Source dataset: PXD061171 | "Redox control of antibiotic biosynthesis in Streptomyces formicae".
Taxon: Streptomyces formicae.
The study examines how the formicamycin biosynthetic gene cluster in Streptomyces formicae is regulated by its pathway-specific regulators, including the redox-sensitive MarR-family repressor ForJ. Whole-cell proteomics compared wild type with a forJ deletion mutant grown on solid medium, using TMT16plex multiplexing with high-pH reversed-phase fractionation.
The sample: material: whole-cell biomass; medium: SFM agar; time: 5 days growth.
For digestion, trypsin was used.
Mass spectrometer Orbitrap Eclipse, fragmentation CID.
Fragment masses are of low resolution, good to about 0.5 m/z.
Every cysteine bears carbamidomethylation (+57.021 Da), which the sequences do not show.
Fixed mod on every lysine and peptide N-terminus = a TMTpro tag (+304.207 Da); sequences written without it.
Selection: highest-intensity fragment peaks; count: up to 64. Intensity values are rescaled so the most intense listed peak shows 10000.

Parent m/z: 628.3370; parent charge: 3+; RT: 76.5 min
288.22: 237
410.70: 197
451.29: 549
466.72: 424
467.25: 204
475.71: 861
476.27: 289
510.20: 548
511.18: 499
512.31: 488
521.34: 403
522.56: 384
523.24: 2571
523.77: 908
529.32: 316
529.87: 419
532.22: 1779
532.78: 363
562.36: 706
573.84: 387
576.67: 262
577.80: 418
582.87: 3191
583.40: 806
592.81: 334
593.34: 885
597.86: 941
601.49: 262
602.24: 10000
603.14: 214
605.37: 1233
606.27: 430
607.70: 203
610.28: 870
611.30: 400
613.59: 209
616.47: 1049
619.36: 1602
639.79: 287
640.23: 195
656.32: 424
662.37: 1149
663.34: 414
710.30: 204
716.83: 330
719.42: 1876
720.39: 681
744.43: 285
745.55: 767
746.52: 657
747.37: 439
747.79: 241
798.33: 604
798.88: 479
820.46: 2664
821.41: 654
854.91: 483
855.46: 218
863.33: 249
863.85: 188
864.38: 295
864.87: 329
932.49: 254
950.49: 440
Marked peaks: 288.22 -> y2 | 451.29 -> y3 | 605.37 -> y5 | 662.37 -> y6 | 719.42 -> y7 | 820.46 -> y8 | 467.25 -> y9 2+ | 562.36 -> b2 | 950.49 -> b6 | 532.22 -> b7 2+ | 582.87 -> b8 2+ | 932.49 -> b6-H2O | 523.24 -> b7-H2O 2+ | 602.24 -> b9-H2O 2+ | 606.27 -> y5 isotope | 663.34 -> y6 isotope | 720.39 -> y7 isotope | 821.41 -> y8 isotope
Best candidate: AWATDTITGGPGYIR
P(correct): 0.99
PTMs: only the fixed ones
Monoisotopic mass: 1881.9910 Da
Bonds covered: 8 of 14
From protein: Oligopeptide ABC transporter, periplasmic oligopeptide-binding protein OppA (KY5_5630, A0A291QGG7)
Location: 152-166
Species: Streptomyces formicae
Order not fixed by the main ion series: A1-W2, A3-T6, P11-G12, I14-R15